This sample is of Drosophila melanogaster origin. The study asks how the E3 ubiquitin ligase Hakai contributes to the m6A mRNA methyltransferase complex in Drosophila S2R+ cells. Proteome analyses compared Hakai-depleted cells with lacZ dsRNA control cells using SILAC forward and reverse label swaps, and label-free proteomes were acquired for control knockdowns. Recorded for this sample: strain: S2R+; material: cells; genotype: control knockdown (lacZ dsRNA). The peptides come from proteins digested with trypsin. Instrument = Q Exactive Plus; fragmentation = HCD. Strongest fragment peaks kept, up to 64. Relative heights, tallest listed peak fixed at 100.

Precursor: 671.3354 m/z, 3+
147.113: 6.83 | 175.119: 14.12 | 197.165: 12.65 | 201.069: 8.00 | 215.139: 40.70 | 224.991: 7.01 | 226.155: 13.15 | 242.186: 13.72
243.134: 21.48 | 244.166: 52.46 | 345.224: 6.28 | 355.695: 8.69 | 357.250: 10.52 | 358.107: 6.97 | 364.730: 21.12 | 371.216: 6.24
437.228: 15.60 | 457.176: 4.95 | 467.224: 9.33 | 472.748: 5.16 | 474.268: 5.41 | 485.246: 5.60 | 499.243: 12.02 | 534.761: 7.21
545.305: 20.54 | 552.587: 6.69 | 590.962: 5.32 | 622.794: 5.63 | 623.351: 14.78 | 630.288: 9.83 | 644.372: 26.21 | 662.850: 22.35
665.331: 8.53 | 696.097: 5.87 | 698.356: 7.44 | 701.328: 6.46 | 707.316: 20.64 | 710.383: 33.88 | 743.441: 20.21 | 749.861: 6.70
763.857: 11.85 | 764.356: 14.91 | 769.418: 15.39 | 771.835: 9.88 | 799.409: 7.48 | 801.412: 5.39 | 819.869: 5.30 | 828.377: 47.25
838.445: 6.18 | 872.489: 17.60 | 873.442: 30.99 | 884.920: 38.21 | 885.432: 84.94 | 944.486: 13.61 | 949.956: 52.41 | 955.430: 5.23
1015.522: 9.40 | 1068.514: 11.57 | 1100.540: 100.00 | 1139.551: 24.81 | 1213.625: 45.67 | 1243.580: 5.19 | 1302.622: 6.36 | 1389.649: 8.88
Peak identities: 147.113 y1 +K, 244.166 y2 +P, 357.250 y3 +L, 623.351 y5 +HE, 710.383 y6 +S, 355.695 y6^2, 873.442 y7 +Y, 437.228 y7^2, 944.486 y8 +A, 472.748 y8^2, 1015.522 y9 +A, 1243.580 y10 +C[Nethylmaleimide], 799.409 y13^2 +RVV, 885.432 y15^2 +GD, 949.956 y16^2 +E, 243.134 b2 +IE, 769.418 b7, 499.243 b8^2 +C[Nethylmaleimide], 1068.514 b9 +A, 534.761 b9^2, 1139.551 b10 +A, 1302.622 b11 +Y, 1389.649 b12 +S, 763.857 b13^2 +H, 828.377 b14^2 +E, 884.920 b15^2 +L, 226.155 y2-H2O, 819.869 b14-NH3^2, 215.139 a2, 665.331 p-H2O^3, 467.224 SHEL internal, 764.356 b13^2+i
Leading candidate: IEGDRVVC[Nethylmaleimide]AAYSHELPK, 0.99
Mods: N-ethylmaleimide on C8 | Error: +0.5 ppm | Share of listed intensity explained: 58% | Cleavages seen: 13 of 16 | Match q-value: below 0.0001 | Neutral mass: 2010.984 Da | Residues whose order the peaks leave open: G3-D4, R5-V7
Likely interfering peptide: KIC[Nethylmaleimide]EVVAEVAR (2+, m/z 671.36): 175.119 y1, 242.186 b2, 345.224 y3, 474.268 y4, 545.305 y5, 644.372 y6, 698.356 b5, 743.441 y7, 872.489 y8, 1100.540 y9, 1213.625 y10